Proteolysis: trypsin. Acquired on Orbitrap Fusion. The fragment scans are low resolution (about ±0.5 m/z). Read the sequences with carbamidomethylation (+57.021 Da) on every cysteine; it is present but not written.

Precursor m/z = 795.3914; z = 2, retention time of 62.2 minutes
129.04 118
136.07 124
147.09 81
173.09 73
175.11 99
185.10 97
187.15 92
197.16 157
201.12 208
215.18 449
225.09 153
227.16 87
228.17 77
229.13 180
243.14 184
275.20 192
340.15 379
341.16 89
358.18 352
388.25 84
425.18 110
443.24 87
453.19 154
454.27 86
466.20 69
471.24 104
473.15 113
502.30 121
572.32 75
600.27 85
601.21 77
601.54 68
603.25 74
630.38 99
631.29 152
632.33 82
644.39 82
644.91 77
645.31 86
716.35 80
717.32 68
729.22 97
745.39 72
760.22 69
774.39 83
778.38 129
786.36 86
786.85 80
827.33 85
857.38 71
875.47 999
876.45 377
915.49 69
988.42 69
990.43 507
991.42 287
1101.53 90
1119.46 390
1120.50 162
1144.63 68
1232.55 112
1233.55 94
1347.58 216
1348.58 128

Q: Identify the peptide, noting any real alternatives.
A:
1. EIDLEDPFENIGAK (confident)

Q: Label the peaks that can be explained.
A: 129.04 [y1-H2O]; 147.09 [y1]; 201.12 [y2-NH3]; 215.18 [a2]; 225.09 [b2-H2O]; 243.14 [b2]; 275.20 [y3]; 340.15 [b3-H2O]; 358.18 [b3]; 388.25 [y4]; 443.24 [a4]; 453.19 [b4-H2O]; 471.24 [b4]; 502.30 [y5]; 572.32 [a5]; 600.27 [b5]; 631.29 [y6]; 632.33 [y6 isotope]; 760.22 [y7-H2O]; 778.38 [y7]; 786.36 [precursor-H2O++]; 857.38 [y8-H2O]; 875.47 [y8]; 876.45 [y8 isotope]; 990.43 [y9]; 991.42 [y9 isotope]; 1101.53 [y10-H2O]; 1119.46 [y10]; 1120.50 [y10 isotope]; 1232.55 [y11]; 1233.55 [y11 isotope]; 1347.58 [y12]; 1348.58 [y12 isotope]

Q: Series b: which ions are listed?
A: b2, b3, b4 and b5.

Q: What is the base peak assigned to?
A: The ion at m/z 875.47 is y8, corresponding to the last 8 residues (PFENIGAK), charge 1+.